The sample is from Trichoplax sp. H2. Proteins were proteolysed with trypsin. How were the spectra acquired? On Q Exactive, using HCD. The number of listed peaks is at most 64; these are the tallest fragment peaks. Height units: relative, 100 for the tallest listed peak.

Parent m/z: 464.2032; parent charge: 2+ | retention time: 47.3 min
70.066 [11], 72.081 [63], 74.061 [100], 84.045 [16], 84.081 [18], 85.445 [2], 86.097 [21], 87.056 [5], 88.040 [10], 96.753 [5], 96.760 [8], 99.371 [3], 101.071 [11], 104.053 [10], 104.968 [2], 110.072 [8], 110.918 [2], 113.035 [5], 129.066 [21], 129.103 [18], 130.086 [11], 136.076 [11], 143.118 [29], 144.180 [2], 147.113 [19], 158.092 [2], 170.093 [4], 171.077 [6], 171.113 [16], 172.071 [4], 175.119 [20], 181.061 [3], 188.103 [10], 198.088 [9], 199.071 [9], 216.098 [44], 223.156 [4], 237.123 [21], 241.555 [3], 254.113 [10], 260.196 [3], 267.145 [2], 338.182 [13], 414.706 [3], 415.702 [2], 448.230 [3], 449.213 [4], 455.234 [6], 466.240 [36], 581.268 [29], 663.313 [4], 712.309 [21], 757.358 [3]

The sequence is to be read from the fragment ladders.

For the precursor at m/z 464.2032 in charge state 2+, the neutral mass is 926.392 Da.

y series from the C-terminal end, starting value H2O + H+ (19.018):
y1 175.119: +156.101 = R
y2 338.182: +163.063 = Y
y3 466.240: +128.058 = Q
y4 581.268: +115.028 = D
y5 712.309: +131.041 = M
Taking the last y ion from MH+ leaves 215.09 = possibly N + T, or Q + S

These singly charged ions give only part of the sequence: (215.09 Da)MDQYR.

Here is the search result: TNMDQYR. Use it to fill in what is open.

215.09 Da is TN, whose residues add up to 215.091.
Peptide mass: 926.392 Da (calculated).

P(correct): 99%
Annotation: 74.06 (a(1)) | 84.05 (Q-NH3 immonium) | 87.06 (N immonium) | 88.04 (D immonium) | 101.07 (Q immonium) | 104.05 (M immonium) | 136.08 (Y immonium) | 158.09 (y(1)-NH3) | 175.12 (y(1)) | 188.10 (a(2)) | 198.09 (b(2)-H2O) | 199.07 (b(2)-NH3) | 216.10 (b(2)) | 338.18 (y(2)) | 448.23 (y(3)-H2O) | 449.21 (y(3)-NH3) | 466.24 (y(3)) | 581.27 (y(4)) | 712.31 (y(5))